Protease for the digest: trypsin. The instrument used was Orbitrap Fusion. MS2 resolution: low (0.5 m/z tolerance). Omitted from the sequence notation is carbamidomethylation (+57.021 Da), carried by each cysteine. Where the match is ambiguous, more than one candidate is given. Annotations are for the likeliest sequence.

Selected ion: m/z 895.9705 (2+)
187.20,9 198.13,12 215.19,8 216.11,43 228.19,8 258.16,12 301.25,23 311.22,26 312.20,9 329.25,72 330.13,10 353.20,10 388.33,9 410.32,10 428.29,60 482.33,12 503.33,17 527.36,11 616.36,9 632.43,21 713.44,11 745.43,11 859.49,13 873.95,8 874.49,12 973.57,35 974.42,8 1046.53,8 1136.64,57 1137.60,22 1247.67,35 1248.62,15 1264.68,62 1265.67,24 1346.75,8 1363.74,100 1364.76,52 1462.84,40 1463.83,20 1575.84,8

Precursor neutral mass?
It is 1789.926 Da, since (m/z − 1.00728) × 2 gives that value.

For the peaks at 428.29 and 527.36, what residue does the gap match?
Gap of 99.07 observed, consistent with residue mass 99.07 for valine (V).

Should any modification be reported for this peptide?
No modification to report.

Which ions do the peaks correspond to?
198.13 = b2-H2O, 216.11 = b2, 258.16 = y2-NH3, 301.25 = a3, 311.22 = b3-H2O, 329.25 = b3, 388.33 = y3, 410.32 = b4-H2O, 428.29 = b4, 503.33 = y4, 527.36 = b5, 632.43 = y5, 745.43 = y6, 859.49 = y7, 973.57 = y8, 974.42 = y8 M+1, 1046.53 = b9, 1136.64 = y9, 1137.60 = y9 M+1, 1247.67 = y10-NH3, 1248.62 = y10-NH3 M+1, 1264.68 = y10, 1265.67 = y10 M+1, 1346.75 = y11-NH3, 1363.74 = y11, 1364.76 = y11 M+1, 1462.84 = y12, 1463.83 = y12 M+1, 1575.84 = y13

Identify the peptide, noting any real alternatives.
{"NTLVVQYNNIEDLQK": "firm, 99%"}